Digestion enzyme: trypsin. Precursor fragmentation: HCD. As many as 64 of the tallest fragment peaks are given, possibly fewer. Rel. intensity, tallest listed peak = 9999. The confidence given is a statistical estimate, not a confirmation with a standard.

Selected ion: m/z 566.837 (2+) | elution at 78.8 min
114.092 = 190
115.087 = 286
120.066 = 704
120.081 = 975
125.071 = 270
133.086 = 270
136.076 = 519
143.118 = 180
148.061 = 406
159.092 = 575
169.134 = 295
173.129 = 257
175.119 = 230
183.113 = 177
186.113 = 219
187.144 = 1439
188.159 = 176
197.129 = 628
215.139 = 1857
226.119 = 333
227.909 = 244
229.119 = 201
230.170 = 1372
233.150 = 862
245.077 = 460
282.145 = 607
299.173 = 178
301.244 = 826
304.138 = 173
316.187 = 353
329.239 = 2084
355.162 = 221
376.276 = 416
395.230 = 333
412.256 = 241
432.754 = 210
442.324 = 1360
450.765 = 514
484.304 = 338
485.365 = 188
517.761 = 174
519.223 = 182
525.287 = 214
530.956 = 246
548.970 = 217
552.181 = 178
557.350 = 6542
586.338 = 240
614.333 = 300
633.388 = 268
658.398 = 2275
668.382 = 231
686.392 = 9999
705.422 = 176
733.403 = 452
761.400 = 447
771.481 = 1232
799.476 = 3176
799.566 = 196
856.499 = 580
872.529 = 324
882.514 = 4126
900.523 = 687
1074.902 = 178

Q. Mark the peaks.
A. 120.066: y1 +T | 233.150: y2 +L | 329.239: b1 +[TMT6plex]-V | 442.324: b2 +L | 557.350: b3 +D | 686.392: b4 +E | 799.476: b5 +L | 900.523: b6 +T | 215.139: y2-H2O | 316.187: y3-H2O | 668.382: b4-H2O | 882.514: b6-H2O | 301.244: a1 | 658.398: a4 | 771.481: a5 | 872.529: a6 | 229.119: internal-LD | 245.077: internal-DE | 230.170: whole tag

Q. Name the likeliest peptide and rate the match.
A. [TMT6plex]-VLDELTLT, probability 0.99

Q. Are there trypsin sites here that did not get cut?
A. There are none.

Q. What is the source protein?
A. Keratin, type I cytoskeletal 10 (KRT10, P13645), residues 258 to 265; the same sequence is also encoded elsewhere (other genes: 1).

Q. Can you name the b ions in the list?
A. b1, b2, b3, b4, b5 and b6.